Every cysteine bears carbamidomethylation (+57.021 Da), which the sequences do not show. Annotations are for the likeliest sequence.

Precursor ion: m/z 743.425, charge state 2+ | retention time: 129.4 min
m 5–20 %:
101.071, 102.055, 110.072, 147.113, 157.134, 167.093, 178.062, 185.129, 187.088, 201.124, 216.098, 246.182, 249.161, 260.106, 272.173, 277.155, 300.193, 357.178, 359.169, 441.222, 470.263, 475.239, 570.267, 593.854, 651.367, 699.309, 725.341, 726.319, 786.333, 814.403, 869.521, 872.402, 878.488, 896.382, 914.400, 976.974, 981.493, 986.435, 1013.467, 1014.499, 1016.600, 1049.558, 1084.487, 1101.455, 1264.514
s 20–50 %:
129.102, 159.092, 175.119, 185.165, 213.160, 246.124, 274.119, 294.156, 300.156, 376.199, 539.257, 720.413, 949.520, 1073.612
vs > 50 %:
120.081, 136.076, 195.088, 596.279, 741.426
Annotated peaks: {"102.055": "Imm-E", "120.081": "Imm-F", "157.134": "a2+", "175.119": "y1+", "185.129": "b2+", "300.156": "b3+", "357.178": "internal GVEA", "470.263": "b5+", "593.854": "y11++", "651.367": "y12++", "741.426": "y7+", "869.521": "y8+", "1016.600": "y9+", "1073.612": "y10+"}
Best hit: ALDLGFKPGVEAIR
Conf.: 99%
Alternatives: -
Modifications: none
Monoisotopic mass: 1484.8351 Da
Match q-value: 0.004
Protein match: NADH-ubiquinone oxidoreductase 75 kDa subunit, mitochondrial (NDUFS1, A0A8V1AA37)
Location: 583-596

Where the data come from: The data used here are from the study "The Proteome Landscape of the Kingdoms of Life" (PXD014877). The sample: organism: Gallus gallus; fraction: high-pH fraction 7. Protease: trypsin. Data were collected with HCD fragmentation on Q Exactive.